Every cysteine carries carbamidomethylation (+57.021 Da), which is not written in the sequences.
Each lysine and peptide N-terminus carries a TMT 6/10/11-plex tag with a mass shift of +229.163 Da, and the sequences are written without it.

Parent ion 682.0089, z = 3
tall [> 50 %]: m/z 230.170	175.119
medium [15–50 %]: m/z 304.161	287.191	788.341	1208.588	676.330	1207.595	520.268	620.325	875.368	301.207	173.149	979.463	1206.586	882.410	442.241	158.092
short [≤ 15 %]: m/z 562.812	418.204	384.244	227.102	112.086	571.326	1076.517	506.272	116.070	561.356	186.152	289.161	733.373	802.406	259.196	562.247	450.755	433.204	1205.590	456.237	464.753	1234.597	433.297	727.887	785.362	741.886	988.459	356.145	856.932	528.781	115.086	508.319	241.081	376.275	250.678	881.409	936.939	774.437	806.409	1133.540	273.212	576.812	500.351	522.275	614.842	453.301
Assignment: RRPCEQISPEEEER
Probability: 99%
Competing matches: none
PTMs: only the fixed ones
Calculated monoisotopic mass: 2043.0006 Da
Precursor error: +2.1 ppm
Explained intensity: 46%
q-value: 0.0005
Protein: Fos-related antigen 1 (FOSL1, P15407)
Protein's organism: Homo sapiens
Order taken from the database: R1-E5, P9-E10
Identified fragments:
whole tag: 230.170
y1: 175.119
y2: 304.161
y6: 788.341
precursor-NH3+++: 676.330
b6-NH3++: 520.268
b8-NH3++: 620.325
y7: 875.368
y1-NH3: 158.092
R-NH3 immonium: 112.086
b10-NH3++: 733.373
y4: 562.247
y3: 433.204
b5-NH3++: 456.237
b5++: 464.753
b10++: 741.886
y8: 988.459
internal PEE: 356.145
b6++: 528.781
b11++: 806.409
b7-NH3++: 576.812

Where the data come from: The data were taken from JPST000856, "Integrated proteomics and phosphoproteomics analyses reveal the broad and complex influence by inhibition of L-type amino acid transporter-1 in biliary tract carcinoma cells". This one is from Homo sapiens. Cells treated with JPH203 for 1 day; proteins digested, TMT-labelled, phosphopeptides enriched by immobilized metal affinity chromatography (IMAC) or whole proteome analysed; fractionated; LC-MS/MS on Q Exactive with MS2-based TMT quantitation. The protease here was trypsin. Data were collected on Q Exactive.